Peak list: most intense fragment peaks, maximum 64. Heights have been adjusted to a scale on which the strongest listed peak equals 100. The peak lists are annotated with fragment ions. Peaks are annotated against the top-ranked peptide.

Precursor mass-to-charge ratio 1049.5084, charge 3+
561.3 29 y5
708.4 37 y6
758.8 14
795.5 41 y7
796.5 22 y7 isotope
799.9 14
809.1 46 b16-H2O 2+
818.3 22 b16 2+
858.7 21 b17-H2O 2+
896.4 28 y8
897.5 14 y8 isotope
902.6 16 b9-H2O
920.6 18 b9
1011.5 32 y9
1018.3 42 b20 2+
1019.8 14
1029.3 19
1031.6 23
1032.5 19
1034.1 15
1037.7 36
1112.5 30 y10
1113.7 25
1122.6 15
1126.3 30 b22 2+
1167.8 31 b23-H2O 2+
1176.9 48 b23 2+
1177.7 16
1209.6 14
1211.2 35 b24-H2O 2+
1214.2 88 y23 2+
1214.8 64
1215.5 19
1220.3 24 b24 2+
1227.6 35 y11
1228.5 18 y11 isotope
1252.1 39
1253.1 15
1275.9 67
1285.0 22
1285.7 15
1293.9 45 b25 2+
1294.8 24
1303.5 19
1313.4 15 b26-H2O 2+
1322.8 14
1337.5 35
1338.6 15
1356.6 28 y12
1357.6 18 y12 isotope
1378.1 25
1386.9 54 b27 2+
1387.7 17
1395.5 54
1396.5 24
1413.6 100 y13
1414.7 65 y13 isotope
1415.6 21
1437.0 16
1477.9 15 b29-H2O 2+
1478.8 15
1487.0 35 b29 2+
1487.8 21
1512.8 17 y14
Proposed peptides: {"IAHGELVTVVENAAETVGEDTDTSFGETVR": 0.99}
Modifications: none
Elemental formula: C133H212N36O52
Error: -0.6 ppm
Intensity explained: 59%
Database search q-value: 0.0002
Source protein: Type 2 DNA topoisomerase 6 subunit B (top6B, A0A8T5C032)
Location: 343-372
Species: Haloferax volcanii
Neutral mass: 3145.503 Da

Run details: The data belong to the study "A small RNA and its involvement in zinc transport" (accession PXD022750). Sampled organism(s): Haloferax volcanii. The digesting enzyme was trypsin. Data were collected with CID fragmentation on LTQ Orbitrap Velos. Expect fragment mass errors of up to 0.5 m/z.